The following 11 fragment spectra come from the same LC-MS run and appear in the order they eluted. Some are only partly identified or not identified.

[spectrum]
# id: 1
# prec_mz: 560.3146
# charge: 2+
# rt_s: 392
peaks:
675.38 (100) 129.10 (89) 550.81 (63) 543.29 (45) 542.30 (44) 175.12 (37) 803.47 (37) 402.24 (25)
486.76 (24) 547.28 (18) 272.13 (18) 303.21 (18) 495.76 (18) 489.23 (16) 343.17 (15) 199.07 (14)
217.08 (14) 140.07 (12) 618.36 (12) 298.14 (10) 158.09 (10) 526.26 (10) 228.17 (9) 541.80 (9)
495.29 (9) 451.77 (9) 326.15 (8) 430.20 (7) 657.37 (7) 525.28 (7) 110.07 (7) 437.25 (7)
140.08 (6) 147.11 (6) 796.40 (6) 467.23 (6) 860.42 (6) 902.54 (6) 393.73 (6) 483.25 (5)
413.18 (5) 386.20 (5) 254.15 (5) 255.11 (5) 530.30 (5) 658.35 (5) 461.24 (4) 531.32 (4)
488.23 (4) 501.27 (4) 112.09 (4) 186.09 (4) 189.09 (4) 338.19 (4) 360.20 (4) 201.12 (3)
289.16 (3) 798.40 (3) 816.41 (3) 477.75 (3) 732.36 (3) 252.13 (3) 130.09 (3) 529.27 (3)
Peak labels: 112.09 -> immonium R-NH3, 129.10 -> y_1-H2O, 130.09 -> y_1-NH3, 147.11 -> y_1, 189.09 -> a_2, 199.07 -> b_2-H2O, 201.12 -> internal SL, 217.08 -> b_2, 228.17 -> internal VK, 272.13 -> internal DR, 298.14 -> b_3-H2O, 303.21 -> y_2, 338.19 -> y_6++, 393.73 -> y_7-NH3++, 402.24 -> y_7++, 451.77 -> y_8++, 477.75 -> b_9-H2O++, 483.25 -> b_5-H2O, 486.76 -> b_9++, 495.29 -> y_9++, 501.27 -> b_5, 531.32 -> y_4, 550.81 -> prec-H2O++, 618.36 -> y_5, 657.37 -> y_6-H2O, 658.35 -> y_6-NH3, 675.38 -> y_6, 798.40 -> b_8-H2O, 803.47 -> y_7, 816.41 -> b_8, 902.54 -> y_8
Putative peptide: ESVKGSLDRK via the M+1 peak
Assignment confidence: 0.99
Formula: C46H83N15O17
Protein: DCN1-like protein 1 (DCUN1D1, Q96GG9)
Residues whose order the peaks leave open: L7-D8

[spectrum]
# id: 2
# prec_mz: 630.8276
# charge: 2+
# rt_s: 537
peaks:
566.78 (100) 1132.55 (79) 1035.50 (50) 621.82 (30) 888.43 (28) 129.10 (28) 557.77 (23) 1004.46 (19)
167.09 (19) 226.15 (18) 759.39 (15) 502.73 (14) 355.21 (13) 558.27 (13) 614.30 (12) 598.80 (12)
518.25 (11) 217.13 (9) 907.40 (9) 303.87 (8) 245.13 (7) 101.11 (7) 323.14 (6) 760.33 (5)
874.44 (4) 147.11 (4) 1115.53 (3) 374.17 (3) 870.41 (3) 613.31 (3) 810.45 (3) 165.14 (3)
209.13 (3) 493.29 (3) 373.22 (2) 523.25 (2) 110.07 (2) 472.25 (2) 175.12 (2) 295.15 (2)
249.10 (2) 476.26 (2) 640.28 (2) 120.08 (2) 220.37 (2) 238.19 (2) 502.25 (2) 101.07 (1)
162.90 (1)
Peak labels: 101.11 -> a_1, 110.07 -> immonium H, 120.08 -> immonium F, 129.10 -> y_1-H2O, 147.11 -> y_1, 209.13 -> b_2-NH3, 217.13 -> internal PF-CO, 226.15 -> b_2, 245.13 -> internal PF, 355.21 -> b_3-H2O, 373.22 -> b_3, 374.17 -> internal PFE, 476.26 -> y_3-NH3, 493.29 -> y_3, 518.25 -> y_7++, 557.77 -> b_8++, 558.27 -> y_8-NH3++, 566.78 -> y_8++, 621.82 -> prec-H2O++, 759.39 -> y_5, 888.43 -> y_6, 1035.50 -> y_7, 1115.53 -> y_8-NH3, 1132.55 -> y_8
Putative peptide: KPFEEHW[Trp->Kynurenin]RK
Assignment confidence: 0.90
Formula: C58H85N17O15
Precursor error: -0.4 ppm
Protein: Succinate dehydrogenase [ubiquinone] flavoprotein subunit, mitochondrial (SDHA, P31040)
Residues whose order the peaks leave open: E5-H6, W7-R8

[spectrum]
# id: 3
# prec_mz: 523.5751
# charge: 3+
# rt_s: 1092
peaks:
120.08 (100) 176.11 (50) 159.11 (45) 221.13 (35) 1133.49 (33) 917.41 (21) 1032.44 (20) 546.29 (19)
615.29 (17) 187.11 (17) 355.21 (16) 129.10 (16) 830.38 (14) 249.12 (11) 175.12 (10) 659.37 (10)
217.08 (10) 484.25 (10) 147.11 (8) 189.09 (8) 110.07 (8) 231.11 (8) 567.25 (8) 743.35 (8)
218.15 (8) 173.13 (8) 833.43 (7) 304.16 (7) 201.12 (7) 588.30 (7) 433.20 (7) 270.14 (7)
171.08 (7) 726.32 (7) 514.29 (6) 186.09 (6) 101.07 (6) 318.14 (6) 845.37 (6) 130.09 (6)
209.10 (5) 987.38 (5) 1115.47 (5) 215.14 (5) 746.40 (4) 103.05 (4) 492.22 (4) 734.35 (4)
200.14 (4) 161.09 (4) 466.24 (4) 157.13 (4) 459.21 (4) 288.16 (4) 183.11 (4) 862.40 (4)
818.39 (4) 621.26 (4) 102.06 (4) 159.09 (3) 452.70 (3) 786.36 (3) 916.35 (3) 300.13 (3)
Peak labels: 101.07 -> immonium Q, 102.06 -> immonium E, 110.07 -> immonium H, 120.08 -> immonium F, 129.10 -> y_1-H2O, 130.09 -> y_1-NH3, 147.11 -> y_1, 159.11 -> internal SV-CO, 161.09 -> internal TS-CO, 171.08 -> internal TS-H2O, 187.11 -> internal SV, 189.09 -> internal TS, 200.14 -> y_2-H2O, 201.12 -> y_2-NH3, 209.10 -> internal HA, 217.08 -> internal TD, 218.15 -> y_2, 221.13 -> a_2, 231.11 -> b_2-H2O, 249.12 -> b_2, 270.14 -> internal TSV-H2O, 288.16 -> internal TSV, 318.14 -> b_3-H2O, 355.21 -> y_3, 459.21 -> y_8++, 466.24 -> y_4-H2O, 484.25 -> y_4, 567.25 -> y_10++, 615.29 -> y_5, 726.32 -> y_6-NH3, 743.35 -> y_6, 830.38 -> y_7, 917.41 -> y_8, 1032.44 -> y_9, 1115.47 -> y_10-H2O, 1133.49 -> y_10
Putative peptide: FTSVTDSSQMEHAK via the M+1 peak
Assignment confidence: 0.99
Formula: C65H102N18O25S
Protein: Nebulin-related-anchoring protein (NRAP, Q86VF7)
Residues whose order the peaks leave open: F1-T2, S3-V4

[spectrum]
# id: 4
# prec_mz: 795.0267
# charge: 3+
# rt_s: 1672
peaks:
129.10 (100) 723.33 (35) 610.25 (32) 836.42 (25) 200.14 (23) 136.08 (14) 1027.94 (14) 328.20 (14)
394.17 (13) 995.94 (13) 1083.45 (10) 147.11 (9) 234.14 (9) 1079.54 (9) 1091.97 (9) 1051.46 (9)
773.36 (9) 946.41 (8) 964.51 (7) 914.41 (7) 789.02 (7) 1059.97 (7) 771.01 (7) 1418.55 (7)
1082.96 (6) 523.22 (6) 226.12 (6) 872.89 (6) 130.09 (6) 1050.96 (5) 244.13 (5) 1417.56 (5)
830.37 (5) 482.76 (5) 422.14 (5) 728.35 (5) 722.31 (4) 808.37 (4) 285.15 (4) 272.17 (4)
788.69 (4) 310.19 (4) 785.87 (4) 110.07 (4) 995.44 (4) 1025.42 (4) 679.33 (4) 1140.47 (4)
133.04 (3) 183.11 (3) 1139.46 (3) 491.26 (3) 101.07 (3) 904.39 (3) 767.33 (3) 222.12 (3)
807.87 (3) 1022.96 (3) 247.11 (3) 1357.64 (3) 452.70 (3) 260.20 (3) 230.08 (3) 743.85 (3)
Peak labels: 101.07 -> immonium Q, 129.10 -> y_1-H2O, 130.09 -> y_1-NH3, 133.04 -> immonium C(cam), 136.08 -> immonium Y, 147.11 -> y_1, 183.11 -> b_2-NH3, 200.14 -> b_2, 234.14 -> y_2, 244.13 -> internal DK, 310.19 -> b_3-H2O, 328.20 -> b_3, 394.17 -> y_3, 482.76 -> y_8++, 491.26 -> b_4, 523.22 -> y_4, 610.25 -> y_5, 679.33 -> y_11++, 723.33 -> y_6, 743.85 -> y_12++, 767.33 -> b_6, 771.01 -> y_18+++, 773.36 -> prec-CH4SO+++, 788.69 -> prec-H2O+++, 789.02 -> prec-NH3+++, 808.37 -> y_13++, 830.37 -> b_13++, 836.42 -> y_7, 872.89 -> y_14++, 946.41 -> y_15++, 964.51 -> y_8, 995.94 -> y_16-CH4SO++, 1025.42 -> b_8, 1027.94 -> y_16++, 1059.97 -> y_17-CH4SO++, 1079.54 -> y_9, 1082.96 -> y_17-H2O++, 1083.45 -> y_17-NH3++, 1091.97 -> y_17++, 1357.64 -> y_11, 1418.55 -> b_11
Putative peptide: AKQYM[Oxidation]EEEN[Deamidated]YDKIISEC[Carbamidomethyl]SK via the M+1 peak
Assignment confidence: 0.65
Not ruled out: AKQYM[Oxidation]EEENYDKIISEC[Carbamidomethyl]SK via the M+2 peak (0.25)
Protein: Mitochondrial import receptor subunit TOM70 (TOMM70, O94826)

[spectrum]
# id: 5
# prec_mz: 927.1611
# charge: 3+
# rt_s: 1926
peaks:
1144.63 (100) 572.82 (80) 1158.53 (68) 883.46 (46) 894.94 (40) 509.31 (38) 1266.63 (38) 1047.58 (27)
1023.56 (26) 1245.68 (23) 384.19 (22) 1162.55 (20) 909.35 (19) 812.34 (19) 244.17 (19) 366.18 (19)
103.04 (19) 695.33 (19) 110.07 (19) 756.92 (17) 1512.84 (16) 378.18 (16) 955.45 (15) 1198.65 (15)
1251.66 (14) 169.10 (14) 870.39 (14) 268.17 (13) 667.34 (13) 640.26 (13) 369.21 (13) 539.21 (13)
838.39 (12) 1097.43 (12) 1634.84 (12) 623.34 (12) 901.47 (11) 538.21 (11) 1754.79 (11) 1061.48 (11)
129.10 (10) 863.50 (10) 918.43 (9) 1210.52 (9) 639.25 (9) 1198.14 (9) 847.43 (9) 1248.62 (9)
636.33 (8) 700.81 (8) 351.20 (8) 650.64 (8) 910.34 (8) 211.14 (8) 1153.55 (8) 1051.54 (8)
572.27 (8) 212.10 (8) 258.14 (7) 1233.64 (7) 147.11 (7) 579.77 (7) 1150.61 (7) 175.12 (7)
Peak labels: 129.10 -> y_1-H2O, 147.11 -> y_1, 169.10 -> internal PA, 211.14 -> internal LP, 212.10 -> b_3, 244.17 -> y_2, 258.14 -> internal KE, 268.17 -> internal PAV, 366.18 -> b_5-H2O, 369.21 -> internal PAVT, 384.19 -> b_5, 509.31 -> y_5, 572.27 -> internal PSSKGD, 572.82 -> y_11++, 623.34 -> y_12++, 636.33 -> internal PPSPKE, 756.92 -> y_15++, 863.50 -> y_8, 955.45 -> b_11, 1047.58 -> y_10, 1144.63 -> y_11, 1153.55 -> b_13, 1198.14 -> y_24++, 1198.65 -> y_24++ iso1, 1245.68 -> y_12, 1248.62 -> b_14-H2O, 1266.63 -> b_14, 1512.84 -> y_15, 1634.84 -> b_18
Putative peptide: GGPATPSSKGDPTLPAVTPPSPKEPPAPK via the M+1 peak
Assignment confidence: 0.90
Formula: C124H200N32O40
Protein: Nascent polypeptide-associated complex subunit alpha, muscle-specific form (NACA, E9PAV3)
Residues whose order the peaks leave open: G1-P3, A4-T5, P6-D11, P12-T13, P15-V17, P20-S21, P22-E24, P25-A27

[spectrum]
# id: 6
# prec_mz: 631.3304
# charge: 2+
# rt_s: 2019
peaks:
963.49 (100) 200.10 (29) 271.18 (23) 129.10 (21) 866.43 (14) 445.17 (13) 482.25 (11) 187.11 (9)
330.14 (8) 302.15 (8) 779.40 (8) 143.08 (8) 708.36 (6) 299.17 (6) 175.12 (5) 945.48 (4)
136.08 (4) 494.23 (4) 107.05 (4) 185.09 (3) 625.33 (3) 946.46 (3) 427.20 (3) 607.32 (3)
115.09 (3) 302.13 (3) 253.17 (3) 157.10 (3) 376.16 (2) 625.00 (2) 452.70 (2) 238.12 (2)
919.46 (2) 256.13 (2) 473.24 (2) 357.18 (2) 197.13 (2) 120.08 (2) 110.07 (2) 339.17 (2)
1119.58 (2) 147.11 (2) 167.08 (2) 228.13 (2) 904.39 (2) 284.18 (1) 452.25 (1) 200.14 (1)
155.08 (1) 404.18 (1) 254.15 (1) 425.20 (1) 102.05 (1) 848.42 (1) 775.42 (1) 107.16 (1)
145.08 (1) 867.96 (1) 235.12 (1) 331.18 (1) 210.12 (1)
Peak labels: 115.09 -> a_2, 129.10 -> internal GV-CO, 143.08 -> b_2, 157.10 -> internal GV, 167.08 -> internal PS-H2O, 175.12 -> y_1, 185.09 -> internal PS, 197.13 -> internal VP, 200.10 -> b_3, 228.13 -> internal AGV, 238.12 -> internal PSA-H2O, 254.15 -> internal GVP, 256.13 -> internal PSA, 271.18 -> a_4, 299.17 -> b_4, 357.18 -> internal PSAT, 376.16 -> y_2-NH3, 473.24 -> y_8-H2O++, 482.25 -> y_8++, 494.23 -> y_3, 607.32 -> y_4, 708.36 -> y_5, 779.40 -> y_6, 848.42 -> y_7-H2O, 866.43 -> y_7, 945.48 -> y_8-H2O, 946.46 -> y_8-NH3, 963.49 -> y_8, 1119.58 -> y_10
Putative peptide: AAGVPSATITW[Dioxidation]R
Assignment confidence: 0.90
Formula: C55H88N16O18
Precursor error: -0.0 ppm
Protein: Basement membrane-specific heparan sulfate proteoglycan core protein (HSPG2, P98160)
Residues whose order the peaks leave open: T10-W11

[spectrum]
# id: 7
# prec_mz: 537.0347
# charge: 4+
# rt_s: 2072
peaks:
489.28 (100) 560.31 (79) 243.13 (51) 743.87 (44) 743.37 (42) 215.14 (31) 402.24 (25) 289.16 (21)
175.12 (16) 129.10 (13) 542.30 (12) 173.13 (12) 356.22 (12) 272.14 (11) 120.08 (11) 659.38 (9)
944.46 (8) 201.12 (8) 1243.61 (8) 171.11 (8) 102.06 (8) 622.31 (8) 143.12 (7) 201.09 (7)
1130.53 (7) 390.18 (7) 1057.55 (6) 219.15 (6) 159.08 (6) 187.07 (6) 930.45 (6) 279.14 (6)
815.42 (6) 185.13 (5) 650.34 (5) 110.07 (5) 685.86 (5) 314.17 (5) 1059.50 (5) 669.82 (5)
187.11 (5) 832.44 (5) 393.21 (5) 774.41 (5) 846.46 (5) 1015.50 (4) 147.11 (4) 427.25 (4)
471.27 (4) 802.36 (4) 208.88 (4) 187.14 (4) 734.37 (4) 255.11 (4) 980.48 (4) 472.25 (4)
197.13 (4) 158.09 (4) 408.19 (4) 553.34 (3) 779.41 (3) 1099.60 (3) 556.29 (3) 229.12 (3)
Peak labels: 102.06 -> immonium E, 143.12 -> internal VA-CO, 158.09 -> y_1-NH3, 159.08 -> internal AS, 171.11 -> internal VA, 173.13 -> internal SL-CO, 175.12 -> y_1, 185.13 -> internal LA, 187.07 -> internal DA, 201.09 -> internal AE, 201.12 -> internal SL, 215.14 -> a_2, 243.13 -> b_2, 272.14 -> y_2-NH3, 289.16 -> y_2, 314.17 -> internal ELA, 356.22 -> b_3, 402.24 -> y_3, 427.25 -> b_4, 471.27 -> y_4-H2O, 472.25 -> y_4-NH3, 489.28 -> y_4, 542.30 -> y_5-H2O, 556.29 -> b_5, 560.31 -> y_5, 650.34 -> b_12++, 659.38 -> y_6, 685.86 -> b_13++, 734.37 -> b_14-H2O++, 743.37 -> b_14++, 743.87 -> b_14++ iso1, 774.41 -> y_7, 1099.60 -> b_10
Putative peptide: LELAEKKATDAEADVASLNR via the M+1 peak
Assignment confidence: 0.99
Formula: C90H154N26O34
Protein: Tropomyosin alpha-1 chain (TPM1, P09493)
Residues whose order the peaks leave open: L1-E2, K6-D10, A11-E12

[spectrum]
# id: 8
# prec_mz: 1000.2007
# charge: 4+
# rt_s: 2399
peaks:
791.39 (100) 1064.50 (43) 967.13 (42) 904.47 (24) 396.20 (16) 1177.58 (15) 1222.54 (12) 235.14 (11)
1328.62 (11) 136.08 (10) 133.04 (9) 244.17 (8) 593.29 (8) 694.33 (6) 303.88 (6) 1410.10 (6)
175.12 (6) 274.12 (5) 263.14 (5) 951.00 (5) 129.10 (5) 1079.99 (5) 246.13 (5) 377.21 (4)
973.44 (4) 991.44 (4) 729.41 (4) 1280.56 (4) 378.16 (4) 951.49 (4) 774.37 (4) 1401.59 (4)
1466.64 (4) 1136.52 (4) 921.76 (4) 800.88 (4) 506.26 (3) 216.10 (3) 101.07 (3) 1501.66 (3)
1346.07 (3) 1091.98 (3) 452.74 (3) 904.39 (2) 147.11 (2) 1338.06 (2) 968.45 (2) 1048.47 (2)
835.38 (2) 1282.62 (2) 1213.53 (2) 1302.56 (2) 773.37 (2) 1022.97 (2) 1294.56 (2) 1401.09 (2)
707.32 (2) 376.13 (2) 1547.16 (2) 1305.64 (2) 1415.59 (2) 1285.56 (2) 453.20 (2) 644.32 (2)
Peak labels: 101.07 -> immonium Q, 133.04 -> immonium C(cam), 136.08 -> immonium Y, 175.12 -> y_1, 216.10 -> internal TN, 235.14 -> a_2, 246.13 -> internal LC[Carbamidomethyl]-CO, 263.14 -> b_2, 274.12 -> internal LC[Carbamidomethyl], 376.13 -> internal C[Carbamidomethyl]SQ, 377.21 -> y_3, 378.16 -> b_3, 396.20 -> y_7++, 452.74 -> y_8++, 506.26 -> y_4, 593.29 -> y_5, 644.32 -> y_11-H2O++, 694.33 -> y_6, 707.32 -> b_6, 773.37 -> y_7-H2O, 774.37 -> y_7-NH3, 791.39 -> y_7, 800.88 -> b_14++, 835.38 -> b_7, 904.47 -> y_8, 1064.50 -> y_9, 1136.52 -> b_20++, 1177.58 -> y_10, 1213.53 -> b_22-H2O++, 1222.54 -> b_22++, 1302.56 -> b_23++, 1305.64 -> y_11, 1346.07 -> b_24++, 1401.09 -> b_25-H2O++, 1401.59 -> b_25-NH3++, 1410.10 -> b_25++, 1466.64 -> b_26++
Putative peptide: VYDESIQLDHKGTNPC[Carbamidomethyl]SVNNGDC[Carbamidomethyl]SQLC[Carbamidomethyl]LPTSETTR via the M+2 peak
Assignment confidence: 0.99
Formula: C162H259N49O63S3
Protein: Prolow-density lipoprotein receptor-related protein 1 (LRP1, Q07954)
Residues whose order the peaks leave open: V1-Y2, E4-I6, L8-N14, P15-N20, G21-D22

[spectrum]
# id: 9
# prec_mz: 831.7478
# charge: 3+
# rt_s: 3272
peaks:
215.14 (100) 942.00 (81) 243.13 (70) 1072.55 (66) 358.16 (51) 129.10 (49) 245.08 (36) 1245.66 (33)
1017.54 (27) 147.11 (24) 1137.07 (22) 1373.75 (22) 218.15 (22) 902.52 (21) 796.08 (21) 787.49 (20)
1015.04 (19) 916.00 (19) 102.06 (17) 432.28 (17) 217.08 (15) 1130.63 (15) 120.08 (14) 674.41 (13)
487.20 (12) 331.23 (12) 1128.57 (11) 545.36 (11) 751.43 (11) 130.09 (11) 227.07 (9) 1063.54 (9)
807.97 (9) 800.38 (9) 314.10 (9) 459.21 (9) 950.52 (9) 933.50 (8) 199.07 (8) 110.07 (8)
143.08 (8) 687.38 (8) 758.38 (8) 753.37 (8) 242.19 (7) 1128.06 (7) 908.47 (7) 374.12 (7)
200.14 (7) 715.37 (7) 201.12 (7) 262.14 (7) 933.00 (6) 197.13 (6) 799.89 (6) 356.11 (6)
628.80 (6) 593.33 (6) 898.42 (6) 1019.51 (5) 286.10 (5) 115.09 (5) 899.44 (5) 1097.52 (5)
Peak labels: 102.06 -> immonium E, 129.10 -> y_1-H2O, 130.09 -> y_1-NH3, 147.11 -> y_1, 200.14 -> y_2-H2O, 201.12 -> y_2-NH3, 215.14 -> a_2, 217.08 -> internal ED-CO, 218.15 -> y_2, 227.07 -> internal ED-H2O, 242.19 -> internal LK, 243.13 -> b_2, 245.08 -> internal ED, 331.23 -> y_3, 356.11 -> internal EDE-H2O, 358.16 -> b_3, 374.12 -> internal EDE, 432.28 -> y_4, 459.21 -> a_4, 487.20 -> b_4, 545.36 -> y_5, 674.41 -> y_6, 687.38 -> y_12++, 751.43 -> y_13++, 787.49 -> y_7, 807.97 -> y_14++, 902.52 -> y_8, 1017.54 -> y_9, 1130.63 -> y_10, 1245.66 -> y_11, 1373.75 -> y_12
Putative peptide: LEDEC[Carbamidomethyl]TELKKDIDDLELTLAK via the M+2 peak
Assignment confidence: 0.90
Formula: C106H179N25O41S
Protein: Myosin-7B (MYH7B, A7E2Y1)
Residues whose order the peaks leave open: L1-E2, C5-E7

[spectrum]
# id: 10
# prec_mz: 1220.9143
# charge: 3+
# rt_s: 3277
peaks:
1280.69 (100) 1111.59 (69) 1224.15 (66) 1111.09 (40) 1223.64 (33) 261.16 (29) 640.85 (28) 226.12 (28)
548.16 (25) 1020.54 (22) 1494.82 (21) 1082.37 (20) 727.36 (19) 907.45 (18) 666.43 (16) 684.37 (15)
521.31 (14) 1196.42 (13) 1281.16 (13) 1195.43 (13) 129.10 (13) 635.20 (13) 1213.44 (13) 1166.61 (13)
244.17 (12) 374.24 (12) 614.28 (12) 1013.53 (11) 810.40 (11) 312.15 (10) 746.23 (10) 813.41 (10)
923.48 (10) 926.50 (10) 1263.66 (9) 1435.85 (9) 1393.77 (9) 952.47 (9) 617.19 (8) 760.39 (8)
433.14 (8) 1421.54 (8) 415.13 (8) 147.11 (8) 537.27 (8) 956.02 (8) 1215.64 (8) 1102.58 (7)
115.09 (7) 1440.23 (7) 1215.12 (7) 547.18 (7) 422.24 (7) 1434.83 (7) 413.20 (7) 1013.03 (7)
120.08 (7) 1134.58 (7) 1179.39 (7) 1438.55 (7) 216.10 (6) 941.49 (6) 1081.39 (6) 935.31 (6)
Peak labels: 120.08 -> immonium F, 129.10 -> y_1-H2O, 147.11 -> y_1, 216.10 -> b_2, 226.12 -> internal PQ, 261.16 -> y_2, 312.15 -> internal PVD, 374.24 -> y_3, 413.20 -> internal PVDT, 422.24 -> internal PQPV, 433.14 -> b_4-NH3, 521.31 -> y_4, 537.27 -> internal PQPVD, 547.18 -> b_5-H2O, 548.16 -> b_5-NH3, 614.28 -> internal PVDTSN, 635.20 -> b_6-NH3, 640.85 -> y_10++, 684.37 -> y_5, 760.39 -> internal PEKLEY, 813.41 -> y_6, 926.50 -> y_7, 935.31 -> b_9-NH3, 1013.03 -> y_17++, 1013.53 -> y_17++ iso1, 1081.39 -> b_10-H2O, 1082.37 -> b_10-NH3, 1102.58 -> y_19-NH3++, 1111.09 -> y_19++, 1111.59 -> y_19++ iso1, 1166.61 -> y_9-NH3, 1195.43 -> b_11-H2O, 1196.42 -> b_11-NH3, 1213.44 -> b_11, 1223.64 -> y_21++, 1224.15 -> y_21++ iso1, 1263.66 -> y_10-NH3, 1280.69 -> y_10, 1393.77 -> y_11, 1421.54 -> b_13-NH3, 1438.55 -> b_13, 1494.82 -> y_12
Putative peptide: QSSM[Oxidation]DSEGNFNPQPVDTSNITIPEKLEYFINK via the M+2 peak
Assignment confidence: 0.85
Formula: C159H244N40O57S
Protein: Ryanodine receptor 2 (RYR2, Q92736)
Residues whose order the peaks leave open: Q1-S2, S3-N11, P12-Q13, P14-V15, D16-I20, P23-K25

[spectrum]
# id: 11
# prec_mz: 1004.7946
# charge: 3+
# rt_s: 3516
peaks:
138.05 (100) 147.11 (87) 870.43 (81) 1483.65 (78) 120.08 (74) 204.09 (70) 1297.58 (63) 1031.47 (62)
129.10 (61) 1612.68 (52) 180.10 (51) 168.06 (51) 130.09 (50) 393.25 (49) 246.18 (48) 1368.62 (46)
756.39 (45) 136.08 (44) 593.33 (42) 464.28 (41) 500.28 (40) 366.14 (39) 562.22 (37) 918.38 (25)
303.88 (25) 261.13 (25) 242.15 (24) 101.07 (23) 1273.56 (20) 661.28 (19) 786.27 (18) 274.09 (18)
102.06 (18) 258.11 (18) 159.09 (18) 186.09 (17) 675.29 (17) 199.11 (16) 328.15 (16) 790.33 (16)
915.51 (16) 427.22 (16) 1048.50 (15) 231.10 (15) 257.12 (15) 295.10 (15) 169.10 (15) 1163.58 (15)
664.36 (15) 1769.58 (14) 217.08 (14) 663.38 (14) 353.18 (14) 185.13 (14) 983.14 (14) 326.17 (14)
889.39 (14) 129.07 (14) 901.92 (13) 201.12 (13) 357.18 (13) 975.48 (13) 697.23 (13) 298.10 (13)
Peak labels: 101.07 -> immonium Q, 102.06 -> immonium E, 120.08 -> immonium F, 129.07 -> internal AG, 129.10 -> y_1-H2O, 130.09 -> y_1-NH3, 136.08 -> immonium Y, 147.11 -> y_1, 185.13 -> internal LA, 186.09 -> internal GQ, 231.10 -> internal TE, 242.15 -> internal QL, 246.18 -> y_2, 257.12 -> internal AGQ, 258.11 -> internal EQ, 357.18 -> internal VEQ, 393.25 -> y_3, 464.28 -> y_4, 562.22 -> b_5, 593.33 -> y_5, 661.28 -> b_6, 756.39 -> y_6, 790.33 -> b_7, 870.43 -> y_7, 918.38 -> b_8, 1031.47 -> b_9, 1297.58 -> y_11, 1368.62 -> y_12, 1483.65 -> y_13, 1612.68 -> y_14
Putative peptide: MTEAEVEQLLAGQEDAN[Ammonia-loss]GC[Carbamidomethyl]INYEAFVK
Assignment confidence: 0.70

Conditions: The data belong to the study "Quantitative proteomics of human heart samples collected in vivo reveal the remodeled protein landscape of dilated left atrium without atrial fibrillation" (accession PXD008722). The material is from Homo sapiens. Conditions of this sample: material: right atrium biopsy; clinical group: mitral valve regurgitation; fraction: 11. Proteolysis was carried out with trypsin. Instrument = Q Exactive; fragmentation = HCD.